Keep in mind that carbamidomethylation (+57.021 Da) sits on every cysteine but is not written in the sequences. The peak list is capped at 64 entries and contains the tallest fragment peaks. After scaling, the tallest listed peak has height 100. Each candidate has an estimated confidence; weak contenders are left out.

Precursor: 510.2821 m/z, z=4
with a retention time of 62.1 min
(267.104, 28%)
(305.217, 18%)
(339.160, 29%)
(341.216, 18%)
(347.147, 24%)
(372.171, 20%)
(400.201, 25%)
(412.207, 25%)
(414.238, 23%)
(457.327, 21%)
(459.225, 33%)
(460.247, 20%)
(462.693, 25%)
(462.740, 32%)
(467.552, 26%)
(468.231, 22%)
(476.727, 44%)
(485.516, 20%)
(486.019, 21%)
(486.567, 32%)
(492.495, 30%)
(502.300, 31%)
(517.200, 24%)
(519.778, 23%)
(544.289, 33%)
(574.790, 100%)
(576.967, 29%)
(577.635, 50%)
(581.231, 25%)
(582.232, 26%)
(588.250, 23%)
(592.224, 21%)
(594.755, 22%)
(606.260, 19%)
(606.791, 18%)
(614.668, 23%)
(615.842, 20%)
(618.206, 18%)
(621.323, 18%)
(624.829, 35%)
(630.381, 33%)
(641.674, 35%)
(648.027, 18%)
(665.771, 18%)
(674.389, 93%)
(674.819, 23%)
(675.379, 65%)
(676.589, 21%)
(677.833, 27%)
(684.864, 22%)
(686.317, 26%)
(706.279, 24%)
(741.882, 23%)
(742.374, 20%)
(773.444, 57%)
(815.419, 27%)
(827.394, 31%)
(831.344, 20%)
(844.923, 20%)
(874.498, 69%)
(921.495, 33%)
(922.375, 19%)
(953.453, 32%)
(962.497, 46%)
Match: VPLVFDHNEITVEEIKR
Probability: 99%
Close rivals: none close
Modified residues: none
Molecular formula: C92H148N24O28
Theoretical neutral mass: 2037.0895 Da
Matched intensity: 23%
Bond coverage: 9 of 16
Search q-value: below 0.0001
Protein match: histidine kinase (Fjoh_0637, A5FM98)
Species: Flavobacterium johnsoniae
Peak annotations: 674.39 -> y5 | 773.44 -> y6 | 874.50 -> y7 | 615.84 -> y10++ | 741.88 -> y12++ | 815.42 -> y13++ | 576.97 -> y14+++ | 921.50 -> y15++ | 614.67 -> y15+++ | 485.52 -> y16++++ | 624.83 -> b11-NH3++

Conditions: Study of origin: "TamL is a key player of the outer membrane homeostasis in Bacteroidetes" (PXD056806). The sample is from Flavobacterium johnsoniae. Sample details: medium: CYE medium. The proteins had been digested by trypsin. Tandem mass spectra were obtained on timsTOF Pro.